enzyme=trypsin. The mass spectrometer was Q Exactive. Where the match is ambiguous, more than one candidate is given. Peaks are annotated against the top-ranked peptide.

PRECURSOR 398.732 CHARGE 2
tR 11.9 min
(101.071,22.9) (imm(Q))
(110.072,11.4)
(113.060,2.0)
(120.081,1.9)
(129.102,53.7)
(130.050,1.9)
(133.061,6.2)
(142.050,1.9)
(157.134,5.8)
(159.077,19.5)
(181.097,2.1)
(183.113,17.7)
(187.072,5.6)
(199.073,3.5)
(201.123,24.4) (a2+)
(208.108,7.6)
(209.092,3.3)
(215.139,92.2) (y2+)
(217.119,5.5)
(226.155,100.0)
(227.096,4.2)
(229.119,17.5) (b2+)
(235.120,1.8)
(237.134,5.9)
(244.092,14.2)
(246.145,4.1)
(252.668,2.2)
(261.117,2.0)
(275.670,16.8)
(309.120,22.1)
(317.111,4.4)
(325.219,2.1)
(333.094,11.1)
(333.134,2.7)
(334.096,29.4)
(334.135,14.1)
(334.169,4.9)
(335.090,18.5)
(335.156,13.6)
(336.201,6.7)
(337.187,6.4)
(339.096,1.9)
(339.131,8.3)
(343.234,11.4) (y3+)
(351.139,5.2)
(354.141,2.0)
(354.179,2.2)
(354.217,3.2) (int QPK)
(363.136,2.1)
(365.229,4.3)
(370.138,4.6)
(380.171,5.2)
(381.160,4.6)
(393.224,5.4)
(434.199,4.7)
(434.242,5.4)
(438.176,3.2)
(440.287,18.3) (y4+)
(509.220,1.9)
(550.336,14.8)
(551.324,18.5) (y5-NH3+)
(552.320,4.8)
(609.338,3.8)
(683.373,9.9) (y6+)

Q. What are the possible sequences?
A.
- LDQPKPV	confident, 98%

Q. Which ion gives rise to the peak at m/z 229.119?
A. m/z: 229.119 | Ion: b2+ | Description: the first 2 residues (LD), charge 1+

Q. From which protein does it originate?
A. Xylosidase/arabinosidase, putative (AFUA_2G04480, Q4WHR4, Aspergillus fumigatus), residues 366 to 372.

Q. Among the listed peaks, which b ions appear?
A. b2.

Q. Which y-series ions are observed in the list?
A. y2, y3, y4 and y6.